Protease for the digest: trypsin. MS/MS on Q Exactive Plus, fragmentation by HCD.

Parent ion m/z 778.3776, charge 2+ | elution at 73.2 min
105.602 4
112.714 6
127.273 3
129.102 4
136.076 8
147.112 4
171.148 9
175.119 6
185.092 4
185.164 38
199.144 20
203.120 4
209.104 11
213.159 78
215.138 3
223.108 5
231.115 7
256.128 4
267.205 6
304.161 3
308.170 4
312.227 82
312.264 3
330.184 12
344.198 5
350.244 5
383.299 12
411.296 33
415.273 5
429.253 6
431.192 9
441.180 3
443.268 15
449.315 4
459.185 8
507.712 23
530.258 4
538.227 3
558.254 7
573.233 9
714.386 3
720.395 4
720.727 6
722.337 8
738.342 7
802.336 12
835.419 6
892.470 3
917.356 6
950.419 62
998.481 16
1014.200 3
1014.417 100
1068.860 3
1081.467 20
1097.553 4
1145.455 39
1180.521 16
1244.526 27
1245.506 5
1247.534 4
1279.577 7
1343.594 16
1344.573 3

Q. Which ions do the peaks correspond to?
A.
| m/z | ion |
|---|---|
| 175.119 | y1 +R |
| 304.161 | y2 +E |
| 538.227 | y4 +SM[Oxidation] |
| 802.336 | y6 +TY |
| 917.356 | y7 +D |
| 459.185 | y7++ |
| 1014.417 | y8 +P |
| 507.712 | y8++ |
| 1145.455 | y9 +M |
| 573.233 | y9++ |
| 1244.526 | y10 +V |
| 1343.594 | y11 +V |
| 213.159 | b2 +VI |
| 312.227 | b3 +V |
| 411.296 | b4 +V |
| 738.342 | y6-CH4SO |
| 950.419 | y8-CH4SO |
| 1180.521 | y10-CH4SO |
| 185.164 | a2 |
| 383.299 | a4 |
| 171.148 | internal VV-CO |
| 199.144 | internal VV |
| 203.120 | internal VM-CO |
| 231.115 | internal VM |
| 330.184 | internal VVM |
| 443.268 | internal IVVM |
| 136.076 | imm(Y) |

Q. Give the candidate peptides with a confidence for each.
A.
* VIVVMPDTYSM[Oxidation]ER (prob. 99%)

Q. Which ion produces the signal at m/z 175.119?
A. The peak at m/z 175.119 comes from y1, that is, the last residue (R), charge 1+.

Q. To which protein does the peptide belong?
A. Cysteine synthase (AXG93_1200s1410, A0A176WJR5), residues 131 to 143.

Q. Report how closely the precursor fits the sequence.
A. Calc. m/z 778.3784, error -1.0 ppm.

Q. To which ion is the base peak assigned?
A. Peak m/z 1014.417 -> y8: the last 8 residues (PDTYSMER), charge 1+.